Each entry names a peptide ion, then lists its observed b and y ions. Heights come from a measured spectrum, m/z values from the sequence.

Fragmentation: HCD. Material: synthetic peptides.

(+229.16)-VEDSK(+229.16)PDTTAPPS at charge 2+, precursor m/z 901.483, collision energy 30
-----
203.10, 15 [y2]
300.16, 100 [y3]
329.24, 4 [b1]
371.19, 3 [y4]
458.28, 3 [b2]
573.31, 12 [b3]
615.33, 31 [y10^2+]
665.87, 3 [b8^2+]
716.39, 14 [b9^2+]
751.91, 45 [b10^2+]
800.44, 8 [b11^2+]
1017.60, 4 [b5]
1229.66, 4 [y10]
1431.77, 2 [b9]
1502.81, 9 [b10]
-----

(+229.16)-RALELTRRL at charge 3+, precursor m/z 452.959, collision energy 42
-----
132.10, 46 [y1]
193.64, 81 [b1^2+]
222.66, 8 [y3^2+]
229.16, 30 [b2^2+]
273.18, 78 [y4^2+]
285.70, 16 [b3^2+]
288.20, 49 [y2]
329.72, 51 [y5^2+]
350.22, 100 [b4^2+]
386.27, 22 [b1]
406.76, 30 [b5^2+]
444.30, 8 [y3]
450.78, 11 [y7^2+]
457.29, 35 [b6^2+]
486.30, 27 [y8^2+]
535.34, 68 [b7^2+]
699.44, 32 [b4]
913.57, 8 [b6]
-----

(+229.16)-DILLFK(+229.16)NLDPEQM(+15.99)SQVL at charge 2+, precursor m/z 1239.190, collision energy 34
-----
132.10, 2 [y1]
345.20, 22 [b1]
458.28, 14 [b2]
571.37, 21 [b3]
684.45, 19 [b4]
708.45, 6 [b8^2+]
765.97, 100 [b9^2+]
831.52, 8 [b5]
879.02, 11 [b11^2+]
943.05, 13 [b12^2+]
947.45, 6 [y8]
1016.56, 2 [b13^2+]
1060.08, 4 [b14^2+]
1124.11, 5 [b15^2+]
1173.64, 4 [b16^2+]
1188.78, 9 [b6]
1302.82, 9 [b7]
1415.90, 5 [b8]
1530.93, 27 [b9]
1757.02, 2 [b11]
-----

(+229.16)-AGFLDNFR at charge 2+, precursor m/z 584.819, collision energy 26
-----
175.12, 22 [y1]
301.21, 14 [b1]
322.19, 4 [y2]
358.23, 4 [b2]
436.23, 97 [y3]
505.30, 14 [b3]
551.26, 4 [y4]
618.38, 14 [b4]
664.34, 3 [y5]
733.41, 100 [b5]
847.45, 23 [b6]
868.43, 14 [y7]
994.52, 11 [b7]
-----

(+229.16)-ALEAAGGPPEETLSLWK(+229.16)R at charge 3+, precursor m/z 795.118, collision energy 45
-----
175.12, 44 [y1]
301.21, 94 [b1]
359.73, 2 [y3^2+]
414.29, 50 [b2]
416.27, 2 [y4^2+]
459.79, 2 [y5^2+]
516.33, 9 [y6^2+]
532.38, 7 [y2]
543.33, 100 [b3]
566.86, 5 [y7^2+]
614.37, 89 [b4]
631.38, 2 [y8^2+]
685.41, 33 [b5]
695.90, 1 [y9^2+]
718.46, 8 [y3]
742.43, 45 [b6]
744.42, 15 [y10^2+]
792.95, 4 [y11^2+]
799.45, 81 [b7]
821.46, 2 [y12^2+]
831.54, 5 [y4]
896.50, 1 [b8]
918.57, 10 [y5]
1031.66, 6 [y6]
1132.70, 7 [y7]
1261.75, 5 [y8]
1390.79, 3 [y9]
1487.84, 9 [y10]
1584.89, 2 [y11]
1698.94, 2 [y13]
-----

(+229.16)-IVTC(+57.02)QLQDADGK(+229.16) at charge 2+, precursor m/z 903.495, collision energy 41
-----
343.25, 100 [b1]
376.28, 37 [y1]
433.30, 84 [y2]
442.32, 44 [b2]
543.37, 18 [b3]
548.32, 14 [y3]
619.36, 29 [y4]
703.40, 14 [b4]
734.39, 11 [y5]
831.46, 17 [b5]
862.45, 9 [y6]
944.54, 8 [b6]
975.53, 7 [y7]
1072.60, 4 [b7]
1187.63, 6 [b8]
-----

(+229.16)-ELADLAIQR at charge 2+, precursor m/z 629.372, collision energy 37
-----
175.12, 36 [y1]
303.18, 6 [y2]
358.21, 1 [y6^2+]
359.21, 30 [b1]
416.26, 4 [y3]
472.30, 15 [b2]
487.30, 6 [y4]
543.33, 11 [b3]
600.38, 89 [y5]
658.36, 100 [b4]
715.41, 8 [y6]
771.45, 41 [b5]
786.45, 13 [y7]
842.48, 66 [b6]
899.53, 24 [y8]
955.57, 14 [b7]
1083.62, 8 [b8]
-----

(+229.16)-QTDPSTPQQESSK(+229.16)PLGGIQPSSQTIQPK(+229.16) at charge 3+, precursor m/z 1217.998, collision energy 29
-----
358.23, 11 [b1]
376.28, 5 [y1]
459.28, 5 [b2]
473.33, 68 [y2]
574.30, 100 [b3]
601.39, 21 [y3]
714.47, 5 [y4]
815.52, 5 [y5]
859.44, 21 [b6]
936.99, 32 [b13^2+]
1042.06, 16 [b15^2+]
1070.57, 5 [b16^2+]
1099.08, 5 [b17^2+]
1155.62, 16 [b18^2+]
1214.69, 32 [y9]
1219.65, 32 [b19^2+]
1341.65, 5 [b10]
1342.75, 11 [y10]
1397.28, 16 [y22^2+]
1512.86, 5 [y12]
1526.30, 11 [b25^2+]
1539.85, 47 [y25^2+]
1569.88, 5 [y13]
1590.33, 16 [b26^2+]
1780.02, 16 [y15]
-----

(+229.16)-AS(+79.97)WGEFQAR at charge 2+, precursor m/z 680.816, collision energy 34
-----
175.12, 100 [y1]
246.16, 18 [y2]
301.21, 84 [b1]
374.21, 15 [y3]
468.21, 13 [b2]
521.28, 61 [y4]
650.33, 8 [y5]
707.35, 31 [y6]
711.31, 5 [b4]
840.35, 17 [b5]
893.43, 49 [y7]
987.42, 3 [b6]
-----

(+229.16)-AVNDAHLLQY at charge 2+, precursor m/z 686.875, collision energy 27
-----
310.14, 8 [y2]
419.22, 100 [b6^2+]
423.22, 4 [y3]
475.77, 91 [b7^2+]
532.31, 61 [b8^2+]
536.31, 2 [y4]
596.34, 70 [b9^2+]
629.35, 21 [b4]
673.37, 3 [y5]
700.38, 30 [b5]
744.40, 4 [y6]
837.44, 20 [b6]
950.53, 15 [b7]
1063.61, 10 [b8]
-----